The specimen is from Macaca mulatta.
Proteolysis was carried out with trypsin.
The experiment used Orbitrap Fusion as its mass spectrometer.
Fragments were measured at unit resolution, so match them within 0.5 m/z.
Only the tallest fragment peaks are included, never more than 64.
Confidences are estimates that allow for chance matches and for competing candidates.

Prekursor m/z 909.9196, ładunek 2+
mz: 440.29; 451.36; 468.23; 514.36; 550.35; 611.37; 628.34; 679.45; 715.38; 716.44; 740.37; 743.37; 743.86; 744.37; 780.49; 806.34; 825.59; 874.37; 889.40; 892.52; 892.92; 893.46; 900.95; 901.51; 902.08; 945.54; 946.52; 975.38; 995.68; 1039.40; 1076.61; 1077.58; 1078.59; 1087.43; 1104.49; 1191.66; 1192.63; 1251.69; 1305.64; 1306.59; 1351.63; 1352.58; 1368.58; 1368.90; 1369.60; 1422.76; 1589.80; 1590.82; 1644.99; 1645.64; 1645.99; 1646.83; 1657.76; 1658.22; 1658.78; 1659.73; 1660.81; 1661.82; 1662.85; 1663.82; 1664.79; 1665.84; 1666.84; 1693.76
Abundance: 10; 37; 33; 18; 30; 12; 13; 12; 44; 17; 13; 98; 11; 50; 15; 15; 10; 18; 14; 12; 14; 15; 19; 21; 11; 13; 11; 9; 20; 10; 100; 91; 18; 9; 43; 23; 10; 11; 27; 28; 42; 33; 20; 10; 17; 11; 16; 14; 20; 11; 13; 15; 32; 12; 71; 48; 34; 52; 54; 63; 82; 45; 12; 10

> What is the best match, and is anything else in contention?
[TMTpro]-YC[Carbamidomethyl]DMTESNPLER, probability 99%

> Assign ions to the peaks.
y4+ = 514.36; y8+ = 945.54; y9+ = 1076.61; y10+ = 1191.66; y11+ = 1351.63; b1+ = 468.23; b3+ = 743.37; b4+ = 874.37; b5+ = 975.38; b6+ = 1104.49; b8+ = 1305.64; a1+ = 440.29; y5-NH3+ or b2-NH3+ = 611.37; b2+ or y5+ = 628.34; y6+ or a3+ = 715.38; p-H2O++ = 900.95; y10+ isotope = 1192.63; b8+ isotope = 1306.59; y11+ isotope = 1352.58

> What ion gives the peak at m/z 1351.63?
The peak at m/z 1351.63 is y11+: the last 11 residues (CDMTESNPLER), charge 1+.

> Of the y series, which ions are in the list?
y4, y8, y9, y10 and y11.

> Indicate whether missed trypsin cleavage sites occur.
It has none.